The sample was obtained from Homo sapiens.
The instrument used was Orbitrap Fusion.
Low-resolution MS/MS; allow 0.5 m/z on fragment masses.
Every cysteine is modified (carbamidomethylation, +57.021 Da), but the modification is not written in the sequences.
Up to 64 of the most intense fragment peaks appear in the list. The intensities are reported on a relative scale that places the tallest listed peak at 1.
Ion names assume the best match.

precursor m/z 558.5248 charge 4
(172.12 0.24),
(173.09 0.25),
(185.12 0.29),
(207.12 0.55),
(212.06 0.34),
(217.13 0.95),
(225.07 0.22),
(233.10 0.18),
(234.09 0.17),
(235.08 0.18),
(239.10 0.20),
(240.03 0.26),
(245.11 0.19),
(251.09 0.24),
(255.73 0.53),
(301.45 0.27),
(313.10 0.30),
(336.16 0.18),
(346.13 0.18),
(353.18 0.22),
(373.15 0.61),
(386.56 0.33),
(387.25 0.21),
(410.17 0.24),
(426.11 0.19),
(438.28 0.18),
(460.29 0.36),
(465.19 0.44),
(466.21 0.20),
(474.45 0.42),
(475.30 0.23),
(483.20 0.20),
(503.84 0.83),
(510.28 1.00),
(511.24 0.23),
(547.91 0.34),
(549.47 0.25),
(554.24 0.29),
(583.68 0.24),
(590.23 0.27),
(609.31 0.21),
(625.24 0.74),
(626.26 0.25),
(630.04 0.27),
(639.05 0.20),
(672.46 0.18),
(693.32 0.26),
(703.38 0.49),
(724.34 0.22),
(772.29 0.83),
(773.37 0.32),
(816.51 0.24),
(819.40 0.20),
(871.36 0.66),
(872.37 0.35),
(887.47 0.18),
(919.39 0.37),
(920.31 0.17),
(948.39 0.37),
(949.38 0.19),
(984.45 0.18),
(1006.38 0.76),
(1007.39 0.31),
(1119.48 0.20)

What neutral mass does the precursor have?
By the relation M = (m/z − 1.00728) × 4, M is 2230.070 Da.

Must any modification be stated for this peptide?
Yes. To be listed: a heavy SILAC label on R18.

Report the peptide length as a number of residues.
Residues: 18.

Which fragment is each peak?
185.12 [y1] | 373.15 [y3] | 510.28 [y4] | 255.73 [y4++] | 625.24 [y5] | 313.10 [y5++] | 772.29 [y6] | 919.39 [y7] | 460.29 [y7++] | 1006.38 [y8] | 503.84 [y8++] | 1119.48 [y9] | 583.68 [y14+++] | 483.20 [b4] | 239.10 [b2-H2O] | 240.03 [b2-NH3] | 353.18 [b3-NH3] | 465.19 [b4-H2O] | 819.40 [b7-NH3] | 948.39 [b8-NH3] | 547.91 [b9-H2O++] | 554.24 [p-H2O++++] | 511.24 [y4 isotope] | 626.26 [y5 isotope] | 773.37 [y6 isotope] | 920.31 [y7 isotope] | 949.38 [b8-NH3 isotope] | 1007.39 [y8 isotope]

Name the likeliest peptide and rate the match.
QQILHSEEFLSFFDHSTR(+10), confident

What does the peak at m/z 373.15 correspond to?
Peak m/z 373.15 -> y3: the last 3 residues (STR), charge 1+.

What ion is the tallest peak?
The signal at m/z 510.28 is annotated y4: the last 4 residues (HSTR), charge 1+.